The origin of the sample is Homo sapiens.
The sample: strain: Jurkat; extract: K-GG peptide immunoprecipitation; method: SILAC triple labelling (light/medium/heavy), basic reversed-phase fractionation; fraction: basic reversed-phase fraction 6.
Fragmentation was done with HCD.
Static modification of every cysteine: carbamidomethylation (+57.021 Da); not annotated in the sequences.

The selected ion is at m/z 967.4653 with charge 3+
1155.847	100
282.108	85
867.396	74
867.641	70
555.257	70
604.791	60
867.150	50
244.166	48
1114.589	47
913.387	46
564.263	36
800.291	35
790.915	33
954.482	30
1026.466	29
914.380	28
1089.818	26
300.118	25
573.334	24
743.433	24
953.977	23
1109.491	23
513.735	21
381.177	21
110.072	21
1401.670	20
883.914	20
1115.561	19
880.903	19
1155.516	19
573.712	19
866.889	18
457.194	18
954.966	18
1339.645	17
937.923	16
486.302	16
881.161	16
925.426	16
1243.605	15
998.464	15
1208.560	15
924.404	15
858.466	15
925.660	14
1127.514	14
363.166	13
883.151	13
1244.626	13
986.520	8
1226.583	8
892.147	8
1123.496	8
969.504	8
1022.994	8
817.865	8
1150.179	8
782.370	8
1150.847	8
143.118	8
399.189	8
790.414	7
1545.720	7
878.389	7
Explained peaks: y4 at 486.302, y5 at 573.334, y7 at 743.433, y8 at 858.466, y9 at 986.520, y11 at 1114.589, y12 at 1243.605, y14 at 1401.670, b7 at 800.291, b8 at 913.387, b8 2+ at 457.194, b9 at 1026.466, b9 2+ at 513.735, b10 at 1127.514, b10 2+ at 564.263, b11 at 1226.583, b12 at 1339.645, y9-NH3 at 969.504, b10-H2O at 1109.491, b10-H2O 2+ at 555.257, b11-H2O at 1208.560, b11-H2O 2+ at 604.791, b22-H2O 2+ at 1155.516, a9 at 998.464, Imm-H at 110.072
Proposed peptides:
1) HSQCSEAIITVLCGTEGAQDGLSKPKN (0.99)
Modifications: only the fixed ones
Chemical formula: C119H198N36O44S2
Mass error: -2.2 ppm
Intensity explained: 40%
Cleavages seen: 14 of 26
Source protein: CDK5 regulatory subunit-associated protein 2 (CDK5RAP2, Q96SN8)
Residues: 1136-1162
Species: Homo sapiens
Neutral mass: 2899.374 Da